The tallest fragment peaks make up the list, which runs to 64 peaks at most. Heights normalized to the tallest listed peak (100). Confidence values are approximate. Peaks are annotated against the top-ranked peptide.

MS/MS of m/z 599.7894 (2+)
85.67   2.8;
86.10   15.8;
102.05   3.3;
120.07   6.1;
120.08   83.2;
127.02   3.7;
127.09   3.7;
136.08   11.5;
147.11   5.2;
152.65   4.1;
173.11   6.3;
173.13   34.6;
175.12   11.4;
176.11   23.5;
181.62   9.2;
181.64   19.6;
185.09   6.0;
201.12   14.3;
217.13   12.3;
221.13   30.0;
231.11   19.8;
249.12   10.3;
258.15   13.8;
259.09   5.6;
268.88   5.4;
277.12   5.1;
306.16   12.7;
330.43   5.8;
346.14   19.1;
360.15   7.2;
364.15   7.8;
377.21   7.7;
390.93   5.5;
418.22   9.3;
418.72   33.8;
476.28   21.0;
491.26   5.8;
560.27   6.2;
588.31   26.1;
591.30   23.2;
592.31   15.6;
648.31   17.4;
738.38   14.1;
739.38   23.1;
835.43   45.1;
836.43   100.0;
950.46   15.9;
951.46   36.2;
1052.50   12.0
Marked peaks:
- 175.12: y1 +R
- 377.21: y3 +TT
- 476.28: y4 +V
- 591.30: y5 +D
- 738.38: y6 +F
- 835.43: y7 +P
- 418.22: y7^2
- 950.46: y8 +D
- 249.12: b2 +FT
- 364.15: b3 +D
- 258.15: y2-H2O
- 231.11: b2-H2O
- 346.14: b3-H2O
- 221.13: a2
- 560.27: internal PFDVT
- 120.08: F immonium
First choice: FTDPFDVTTR [very high]
Modifications: none
Molecular formula: C54H79N13O18
Monoisotopic mass: 1197.5666 Da
Precursor error: -2.0 ppm
Bond coverage: 7 of 9
Observed mass: 1197.564 Da
Termini: one end was not made by the enzyme

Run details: organism=Arabidopsis thaliana. Experimental condition: genotype: DCS2 overexpression (YFP tag); treatment: immunoprecipitation bait DCS2 (YFP tag). Protease: trypsin. Mass spectrometer Orbitrap Fusion, fragmentation HCD.